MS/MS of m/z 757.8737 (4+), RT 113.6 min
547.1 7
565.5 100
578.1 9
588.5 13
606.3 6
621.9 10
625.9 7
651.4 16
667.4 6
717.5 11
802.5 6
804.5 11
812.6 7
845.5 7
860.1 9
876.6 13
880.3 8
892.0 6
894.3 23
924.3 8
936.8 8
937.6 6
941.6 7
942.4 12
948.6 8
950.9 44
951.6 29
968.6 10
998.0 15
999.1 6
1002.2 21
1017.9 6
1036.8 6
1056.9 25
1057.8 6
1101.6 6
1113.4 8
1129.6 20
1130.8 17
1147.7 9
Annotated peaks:
y5: 588.5
y6 +E: 717.5
y7 +S: 804.5
y10 +PDI: 1129.6
y10(2+): 565.5
y11(2+) +I: 621.9
y14(2+) +DFV: 802.5
y15(2+) +D: 860.1
y16(2+) +Q: 924.3
b5: 651.4
b15(2+): 894.3
b16(2+) +I: 950.9
b18(2+) +PD: 1056.9
b19(2+) +I: 1113.4
b16-18(2+): 941.6
b20-18(2+): 1147.7
y10 13C: 1130.8
ID: KEVYMPSSIFQDDFVIPDISEPGTWK
Conf.: highly likely
Mods: none | Explained intensity: 61% | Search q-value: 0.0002 | Precursor neutral mass: 3027.466 Da

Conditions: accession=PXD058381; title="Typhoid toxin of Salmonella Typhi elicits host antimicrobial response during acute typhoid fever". Origin (species): Homo sapiens. Recorded for this sample: material: blood plasma, immunodepleted of 14 abundant proteins. Cleavage enzyme: trypsin. Fragmentation by CID; spectra measured on LTQ Orbitrap Elite. The fragment scans are low resolution (about ±0.5 m/z).